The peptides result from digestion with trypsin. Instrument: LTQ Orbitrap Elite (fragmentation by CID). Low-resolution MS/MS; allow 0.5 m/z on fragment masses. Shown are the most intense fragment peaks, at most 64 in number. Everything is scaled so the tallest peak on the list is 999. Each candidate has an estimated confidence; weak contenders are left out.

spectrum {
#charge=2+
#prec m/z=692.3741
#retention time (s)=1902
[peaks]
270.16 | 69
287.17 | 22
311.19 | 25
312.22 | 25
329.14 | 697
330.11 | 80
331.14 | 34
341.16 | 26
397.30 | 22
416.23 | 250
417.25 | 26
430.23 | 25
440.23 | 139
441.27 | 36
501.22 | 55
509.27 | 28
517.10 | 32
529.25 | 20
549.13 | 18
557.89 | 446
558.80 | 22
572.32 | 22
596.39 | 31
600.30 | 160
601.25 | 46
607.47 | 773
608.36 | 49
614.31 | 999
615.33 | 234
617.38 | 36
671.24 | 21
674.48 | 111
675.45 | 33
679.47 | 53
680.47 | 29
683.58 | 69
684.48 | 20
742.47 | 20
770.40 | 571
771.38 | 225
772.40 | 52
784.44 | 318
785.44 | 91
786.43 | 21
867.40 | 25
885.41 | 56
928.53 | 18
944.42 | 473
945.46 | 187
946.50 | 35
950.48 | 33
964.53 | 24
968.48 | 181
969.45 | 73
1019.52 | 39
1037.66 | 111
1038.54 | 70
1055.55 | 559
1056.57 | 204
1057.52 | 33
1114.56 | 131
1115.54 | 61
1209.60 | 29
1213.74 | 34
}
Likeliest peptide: AVVK(ac)C(cam)K(ac)PTSPGR
Posterior probability: 0.99
Modified residues: acetylation on K4, carbamidomethylation on C5 and acetylation on K6
Chemical formula: C59H102N18O18S
Explained intensity: 86%
Observed mass: 1382.734 Da
Stretches of unproven order: A1-V2, P10-G11
What each peak is:
b3	270.16
y3-H2O	311.19
y3-NH3	312.22
y3	329.14
y4	416.23
y4 M+1	417.25
b4	440.23
b4 M+1	441.27
y5	517.10
y9^2	557.89
a5	572.32
b5	600.30
b5 M+1	601.25
y10^2	607.47
y6	614.31
y6 M+1	615.33
b6	770.40
b6 M+1	771.38
y7	784.44
y7 M+1	785.44
b7	867.40
y8	944.42
y8 M+1	945.46
b8-H2O	950.48
b8	968.48
b8 M+1	969.45
b9-H2O	1037.66
b9	1055.55
b9 M+1	1056.57
y9	1114.56
y9 M+1	1115.54
b11	1209.60
y10	1213.74